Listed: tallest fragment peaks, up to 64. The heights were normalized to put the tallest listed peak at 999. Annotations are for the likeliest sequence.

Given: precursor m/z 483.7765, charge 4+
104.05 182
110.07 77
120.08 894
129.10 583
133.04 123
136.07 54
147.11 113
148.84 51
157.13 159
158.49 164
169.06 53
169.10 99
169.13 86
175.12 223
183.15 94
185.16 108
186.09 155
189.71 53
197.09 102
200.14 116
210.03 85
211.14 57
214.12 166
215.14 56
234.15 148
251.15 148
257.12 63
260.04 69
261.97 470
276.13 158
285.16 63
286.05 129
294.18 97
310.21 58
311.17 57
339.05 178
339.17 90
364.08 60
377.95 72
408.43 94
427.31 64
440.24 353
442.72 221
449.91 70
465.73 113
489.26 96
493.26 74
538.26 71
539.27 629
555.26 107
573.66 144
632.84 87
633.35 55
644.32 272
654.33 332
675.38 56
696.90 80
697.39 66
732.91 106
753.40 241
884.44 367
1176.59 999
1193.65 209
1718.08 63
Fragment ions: 175.12 -> y1; 440.24 -> y3; 555.26 -> y4; 654.33 -> y5; 753.40 -> y6; 884.44 -> y7; 442.72 -> y7^2+; 1193.65 -> y10; 632.84 -> y11^2+; 696.90 -> y12^2+; 573.66 -> y16^3+; 214.12 -> b2; 285.16 -> b3; 197.09 -> b2-NH3; 339.17 -> b4-NH3; 257.12 -> int NAA; 310.21 -> int PLV; 104.05 -> imm M; 110.07 -> imm H
Best candidate: VNAALAKAPLVMVVDHQR
Confidence: 0.99
Close rivals: none
Mods: none
Molecular formula: C85H146N26O23S
Precursor mass error: -0.3 ppm
Share of listed intensity explained: 30%
Bonds covered: 11 of 17
Protein: NADH-quinone oxidoreductase subunit G (nuoG, Q8XCX2)
Species: Escherichia coli
Neutral mass: 1931.077 Da
Stretches of unproven order: V1-N2, A4-A6, P9-V11, H16-Q17

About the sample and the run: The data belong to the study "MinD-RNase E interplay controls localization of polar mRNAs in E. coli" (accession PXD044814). The origin of the sample is Escherichia coli. The study asks which proteins localize E. coli mRNAs to the cell poles. Polar transcripts tagged with MS2 binding sites, or an untagged binding-site control, were expressed in a minicell-producing strain. Proteins bound to MS2-GFP were pulled down from purified minicells with anti-GFP and identified by LC-MS/MS. Sample details: strain: chi1488 (minicell-producing); material: minicells (cell poles); extract: anti-GFP pull-down of MS2-GFP-bound RNA, on-bead tryptic digest. Enzyme: trypsin. Which instrument? Q Exactive Plus. Note that fragments of known charge are reported as if singly charged.